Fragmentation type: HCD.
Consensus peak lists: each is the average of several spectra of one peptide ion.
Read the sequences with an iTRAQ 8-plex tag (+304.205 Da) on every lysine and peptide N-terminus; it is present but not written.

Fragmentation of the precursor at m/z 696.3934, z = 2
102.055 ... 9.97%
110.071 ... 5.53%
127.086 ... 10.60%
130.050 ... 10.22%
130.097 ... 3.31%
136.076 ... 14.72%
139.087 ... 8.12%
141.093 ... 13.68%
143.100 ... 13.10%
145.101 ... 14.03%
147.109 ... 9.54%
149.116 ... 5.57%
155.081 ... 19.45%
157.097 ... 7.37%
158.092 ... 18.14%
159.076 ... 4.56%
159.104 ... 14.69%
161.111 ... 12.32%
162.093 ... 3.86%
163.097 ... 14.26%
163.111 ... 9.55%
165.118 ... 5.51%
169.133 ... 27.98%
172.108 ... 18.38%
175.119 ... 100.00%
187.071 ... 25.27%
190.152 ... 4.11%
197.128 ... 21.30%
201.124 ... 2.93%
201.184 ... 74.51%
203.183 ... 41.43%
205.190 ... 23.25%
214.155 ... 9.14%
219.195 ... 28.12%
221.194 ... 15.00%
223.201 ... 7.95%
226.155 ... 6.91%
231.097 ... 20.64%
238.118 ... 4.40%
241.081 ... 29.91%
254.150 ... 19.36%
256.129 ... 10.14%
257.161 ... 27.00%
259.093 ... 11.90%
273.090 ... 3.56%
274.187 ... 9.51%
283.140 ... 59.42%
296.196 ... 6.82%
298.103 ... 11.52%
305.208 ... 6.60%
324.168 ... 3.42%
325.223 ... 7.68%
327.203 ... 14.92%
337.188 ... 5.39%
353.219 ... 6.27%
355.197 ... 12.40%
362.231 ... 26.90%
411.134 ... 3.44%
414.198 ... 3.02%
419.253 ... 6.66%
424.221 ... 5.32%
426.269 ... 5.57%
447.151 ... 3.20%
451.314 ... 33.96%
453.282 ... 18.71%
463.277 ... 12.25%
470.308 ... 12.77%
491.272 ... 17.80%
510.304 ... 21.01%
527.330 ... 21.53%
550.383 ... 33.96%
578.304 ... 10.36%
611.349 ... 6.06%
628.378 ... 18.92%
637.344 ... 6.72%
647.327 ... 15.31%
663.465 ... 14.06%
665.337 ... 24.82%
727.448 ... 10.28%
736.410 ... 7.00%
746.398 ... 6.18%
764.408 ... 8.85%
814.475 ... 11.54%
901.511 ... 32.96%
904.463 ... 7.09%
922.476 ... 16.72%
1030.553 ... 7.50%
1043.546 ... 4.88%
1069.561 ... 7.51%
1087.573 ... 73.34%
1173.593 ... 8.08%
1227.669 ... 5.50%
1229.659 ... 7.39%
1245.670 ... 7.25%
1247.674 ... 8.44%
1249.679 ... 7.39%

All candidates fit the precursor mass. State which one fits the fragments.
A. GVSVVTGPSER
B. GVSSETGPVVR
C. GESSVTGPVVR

The answer is C, GESSVTGPVVR. Looking at matched b and y ions, we get 3 for A, 9 for B and 15 for C.

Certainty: 99%
Ion assignments: 102.055 = Imm-E, 158.092 = y(1)-NH3+, 175.119 = y(1)+, 238.118 = TGP-H2O internal, 254.150 = GPV internal, 256.129 = TGP internal, 257.161 = y(2)-NH3+, 274.187 = y(2)+, 296.196 = PVV internal, 305.208 = cleaved tag, 353.219 = GPVV internal, 355.197 = VTGP internal, 362.231 = b(1)+, 453.282 = y(4)-NH3+, 463.277 = a(2)+, 470.308 = y(4)+, 491.272 = b(2)+, 510.304 = y(5)-NH3+, 527.330 = y(5)+, 578.304 = b(3)+, 611.349 = y(6)-NH3+, 628.378 = y(6)+, 637.344 = a(4)+, 647.327 = b(4)-H2O+, 665.337 = b(4)+, 727.448 = y(7)+, 736.410 = a(5)+, 746.398 = b(5)-H2O+, 764.408 = b(5)+, 814.475 = y(8)+, 901.511 = y(9)+, 904.463 = b(7)-H2O+, 922.476 = b(7)+, 1030.553 = y(10)+